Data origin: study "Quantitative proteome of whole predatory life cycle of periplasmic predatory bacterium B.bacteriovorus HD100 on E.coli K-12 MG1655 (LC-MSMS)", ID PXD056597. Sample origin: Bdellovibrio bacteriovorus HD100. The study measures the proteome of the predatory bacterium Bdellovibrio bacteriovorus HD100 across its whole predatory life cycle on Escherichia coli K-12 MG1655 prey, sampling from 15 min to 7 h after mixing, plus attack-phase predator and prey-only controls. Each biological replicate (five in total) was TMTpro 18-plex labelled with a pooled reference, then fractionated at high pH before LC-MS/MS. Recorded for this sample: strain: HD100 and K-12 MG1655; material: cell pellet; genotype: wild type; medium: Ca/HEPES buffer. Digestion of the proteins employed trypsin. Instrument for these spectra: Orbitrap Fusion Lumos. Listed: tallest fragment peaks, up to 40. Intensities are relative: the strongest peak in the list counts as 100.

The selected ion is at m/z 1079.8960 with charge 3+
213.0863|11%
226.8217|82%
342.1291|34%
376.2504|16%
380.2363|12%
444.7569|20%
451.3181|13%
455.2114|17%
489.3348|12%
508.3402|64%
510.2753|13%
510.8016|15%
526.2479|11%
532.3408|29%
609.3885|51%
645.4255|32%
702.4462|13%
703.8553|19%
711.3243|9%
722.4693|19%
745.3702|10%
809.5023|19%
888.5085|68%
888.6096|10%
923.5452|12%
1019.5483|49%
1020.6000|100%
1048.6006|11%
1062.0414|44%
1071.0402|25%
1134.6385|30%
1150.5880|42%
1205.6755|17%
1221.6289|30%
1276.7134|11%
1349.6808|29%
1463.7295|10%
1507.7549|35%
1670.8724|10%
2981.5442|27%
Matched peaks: y1 +K[TMTpro] (451.3181), y2 +G (508.3402), y3 +T (609.3885), y4 +L (722.4693), y5 +S (809.5023), y6 +N (923.5452), y7 +P (1020.6000), y7^2 (510.8016), y8 +N (1134.6385), y9 +A (1205.6755), y10 +A (1276.7134), b1 +[TMTpro]-A (376.2504), b3 +GV (532.3408), b4 +L (645.4255), b5 +G (702.4462), b7 +GE (888.5085), b8 +M (1019.5483), b9 +M (1150.5880), b10 +A (1221.6289), b11 +Q (1349.6808), b13 +GT (1507.7549), int(PD) (213.0863), int(PDE) (342.1291), int(PDEL) (455.2114), int(PDELA) (526.2479)
Likeliest peptide: [TMTpro]-AGVLGGEMMAQGTPDELAANPNSLTGK[TMTpro], 99%
Modified residues: a TMTpro tag on the N-terminus and a TMTpro tag on K27; Monoisotopic mass: 3236.6666 Da; Mass error: -0.1 ppm; Matched intensity: 71%; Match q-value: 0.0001; Taxon: Bdellovibrio bacteriovorus; Measured neutral mass: 3236.666 Da